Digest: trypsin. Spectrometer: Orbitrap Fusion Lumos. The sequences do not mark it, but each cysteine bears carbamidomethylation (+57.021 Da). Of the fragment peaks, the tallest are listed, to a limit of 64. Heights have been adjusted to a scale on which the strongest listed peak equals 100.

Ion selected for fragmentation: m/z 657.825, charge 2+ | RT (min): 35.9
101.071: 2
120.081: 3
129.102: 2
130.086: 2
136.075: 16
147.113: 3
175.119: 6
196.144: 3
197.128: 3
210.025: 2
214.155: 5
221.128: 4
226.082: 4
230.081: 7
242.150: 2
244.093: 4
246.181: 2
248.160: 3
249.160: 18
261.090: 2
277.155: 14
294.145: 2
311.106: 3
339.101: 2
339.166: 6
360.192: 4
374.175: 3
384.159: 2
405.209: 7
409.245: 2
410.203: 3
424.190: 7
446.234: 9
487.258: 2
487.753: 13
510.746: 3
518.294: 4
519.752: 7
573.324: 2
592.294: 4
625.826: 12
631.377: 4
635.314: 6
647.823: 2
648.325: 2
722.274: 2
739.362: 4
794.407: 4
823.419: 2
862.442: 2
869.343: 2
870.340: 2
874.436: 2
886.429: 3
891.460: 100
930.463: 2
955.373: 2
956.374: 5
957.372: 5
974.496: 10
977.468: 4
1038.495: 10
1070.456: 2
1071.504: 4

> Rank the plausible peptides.
LYM(ox)PM(diox)LITER [90%]

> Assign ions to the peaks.
891.460 y7 | 249.160 a2 | 136.075 immonium Y | 277.155 b2 | 487.753 y8-CH4SO++ | 625.826 p-CH4SO++ | 974.496 y8-CH4SO | 1038.495 y8 | 446.234 y7++ | 519.752 y8++ | 405.209 y3 | 424.190 b3 | 175.119 y1 | 794.407 y6 | 518.294 y4 | 360.192 b3-CH4SO | 631.377 y5 | 311.106 int(YM(ox)) | 374.175 int(PM(diox)L) | 510.746 y8-H2O++ | 874.436 y7-NH3 | 487.258 int(PM(diox)LI) | 261.090 int(PM(diox))

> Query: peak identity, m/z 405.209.
m/z 405.209 is labelled y3, which refers to the last 3 residues (TER), charge 1+.

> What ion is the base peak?
m/z 891.460 = y7; the last 7 residues (PMLITER), charge 1+.

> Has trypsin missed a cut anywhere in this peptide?
None were missed.

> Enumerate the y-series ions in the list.
y1, y3, y4, y5, y6, y7 and y8.